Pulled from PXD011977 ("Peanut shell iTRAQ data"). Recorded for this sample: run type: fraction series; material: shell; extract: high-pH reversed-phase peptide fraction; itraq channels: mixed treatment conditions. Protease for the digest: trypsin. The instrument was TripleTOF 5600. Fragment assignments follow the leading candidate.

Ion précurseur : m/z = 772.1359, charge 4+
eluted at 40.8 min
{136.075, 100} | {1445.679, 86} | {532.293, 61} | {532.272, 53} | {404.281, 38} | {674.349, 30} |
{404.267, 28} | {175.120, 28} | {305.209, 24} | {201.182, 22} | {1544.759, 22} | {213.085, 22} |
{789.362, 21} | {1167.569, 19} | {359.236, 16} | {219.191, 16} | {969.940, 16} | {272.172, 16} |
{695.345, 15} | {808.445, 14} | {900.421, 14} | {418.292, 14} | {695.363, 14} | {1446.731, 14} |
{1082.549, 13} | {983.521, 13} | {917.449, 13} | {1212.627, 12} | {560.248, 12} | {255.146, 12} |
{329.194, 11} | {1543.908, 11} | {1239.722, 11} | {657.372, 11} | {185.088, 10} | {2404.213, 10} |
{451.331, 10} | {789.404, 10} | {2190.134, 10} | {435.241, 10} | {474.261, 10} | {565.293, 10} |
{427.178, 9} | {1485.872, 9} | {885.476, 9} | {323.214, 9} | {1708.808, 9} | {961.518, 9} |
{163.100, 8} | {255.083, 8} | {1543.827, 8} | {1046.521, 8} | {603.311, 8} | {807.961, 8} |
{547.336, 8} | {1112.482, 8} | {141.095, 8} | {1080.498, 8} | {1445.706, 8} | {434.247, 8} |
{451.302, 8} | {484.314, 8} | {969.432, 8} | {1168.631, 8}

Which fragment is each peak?
y1 (175.120) | y3 (359.236) | y4 (474.261) | y5 (603.311) | y6 (674.349) | y7 (789.362) | y8 (917.449) | y9 (1080.498) | b1 (404.281) | b9 (1239.722) | b11 (1485.872) | b12^2 (807.961) | y8-NH3 (900.421) | Imm-Y (136.075)

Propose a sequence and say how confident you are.
1) [+304.2054]-VPPRPPGYAFVEFEDYQDAEDAIR, probability 99%

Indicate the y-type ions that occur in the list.
y1, y3, y4, y5, y6, y7, y8 and y9.

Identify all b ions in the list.
b1, b9, b11 and b12.